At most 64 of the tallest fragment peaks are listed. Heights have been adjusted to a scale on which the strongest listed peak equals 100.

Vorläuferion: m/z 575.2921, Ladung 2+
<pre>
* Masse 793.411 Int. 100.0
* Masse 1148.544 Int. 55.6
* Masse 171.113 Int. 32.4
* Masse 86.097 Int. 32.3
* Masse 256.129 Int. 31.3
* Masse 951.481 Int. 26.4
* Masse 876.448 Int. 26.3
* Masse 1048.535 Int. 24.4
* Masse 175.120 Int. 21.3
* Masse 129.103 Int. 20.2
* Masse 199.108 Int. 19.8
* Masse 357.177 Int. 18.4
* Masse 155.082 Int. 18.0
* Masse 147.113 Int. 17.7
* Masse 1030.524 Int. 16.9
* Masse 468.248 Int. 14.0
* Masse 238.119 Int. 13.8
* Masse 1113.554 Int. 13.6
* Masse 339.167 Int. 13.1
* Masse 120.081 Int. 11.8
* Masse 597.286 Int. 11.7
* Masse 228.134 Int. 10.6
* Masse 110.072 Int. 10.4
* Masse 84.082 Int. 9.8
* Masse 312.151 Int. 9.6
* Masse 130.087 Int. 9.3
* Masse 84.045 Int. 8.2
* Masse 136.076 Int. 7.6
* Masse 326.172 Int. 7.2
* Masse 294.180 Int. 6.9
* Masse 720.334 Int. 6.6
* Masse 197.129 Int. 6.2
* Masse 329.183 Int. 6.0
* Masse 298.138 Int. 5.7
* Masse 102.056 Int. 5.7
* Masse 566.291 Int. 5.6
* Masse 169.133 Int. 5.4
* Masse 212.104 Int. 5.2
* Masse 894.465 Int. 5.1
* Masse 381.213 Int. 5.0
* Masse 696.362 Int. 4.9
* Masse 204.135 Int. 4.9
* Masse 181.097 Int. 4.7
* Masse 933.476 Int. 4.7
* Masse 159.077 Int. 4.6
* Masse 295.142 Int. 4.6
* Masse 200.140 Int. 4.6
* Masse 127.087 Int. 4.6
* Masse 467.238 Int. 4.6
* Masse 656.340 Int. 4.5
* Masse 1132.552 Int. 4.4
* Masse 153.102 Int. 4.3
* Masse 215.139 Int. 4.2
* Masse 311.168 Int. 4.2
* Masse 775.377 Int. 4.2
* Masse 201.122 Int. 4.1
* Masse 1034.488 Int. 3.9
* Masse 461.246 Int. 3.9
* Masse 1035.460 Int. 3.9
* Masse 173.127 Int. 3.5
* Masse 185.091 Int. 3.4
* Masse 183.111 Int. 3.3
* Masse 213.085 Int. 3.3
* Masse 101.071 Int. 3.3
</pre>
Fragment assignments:
y7: 793.41
a2: 171.11
b3: 256.13
y9: 951.48
y8-H2O: 876.45
y10: 1048.54
y1-H2O: 129.10
b2: 199.11
b4: 357.18
int PG: 155.08
y1: 147.11
y10-H2O: 1030.52
y4: 468.25
b3-H2O: 238.12
b4-H2O: 339.17
imm. F: 120.08
y5: 597.29
a3: 228.13
imm. K-NH3: 84.08
y1-NH3: 130.09
imm. E-H2O: 84.05
int PVE: 326.17
y2: 294.18
int PV: 197.13
a4: 329.18
imm. E: 102.06
parent-H2O^2: 566.29
int PV-CO: 169.13
y8: 894.47
y3: 381.21
y6: 696.36
b2-H2O: 181.10
y9-H2O: 933.48
int GT: 159.08
int PG-CO: 127.09
y9-H2O^2: 467.24
Sequences that fit:
1. TPGTPVESSFK: 0.99
Mods: none
Chemical formula: C51H80N12O18
Calculated monoisotopic mass: 1148.5714 Da
Precursor mass error: -1.5 ppm
Bonds covered: 10 of 10
Source protein: Biotin carboxylase (SMACR_09567, A0A8S8ZG96)
Measured neutral mass: 1148.570 Da
Order not shown by the fragments: none

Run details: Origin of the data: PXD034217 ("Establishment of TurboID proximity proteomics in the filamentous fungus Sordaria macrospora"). The sample under study is from Sordaria macrospora. Mycelium ground in liquid nitrogen, lysed, SDS-denatured; biotinylated proteins enriched on Strep-Tactin Sepharose, short SDS-PAGE, in-gel trypsin digest, C18 StageTips; nanoLC C18 50 cm, Q Exactive HF, HCD, label-free quantification (MaxQuant). Experimental condition: material: mycelium; medium: Sordaria Westergaard's medium with 50 nM biotin and 40 mg/L arginine; time: 4 days growth; treatment: biotin boost 10 µM, 30 min; extract: biotin affinity purification (Strep-Tactin). Peptides were produced with trypsin as the protease. Recorded on Q Exactive HF. Fragment m/z values are singly charged equivalents where a charge could be assigned, and as recorded otherwise.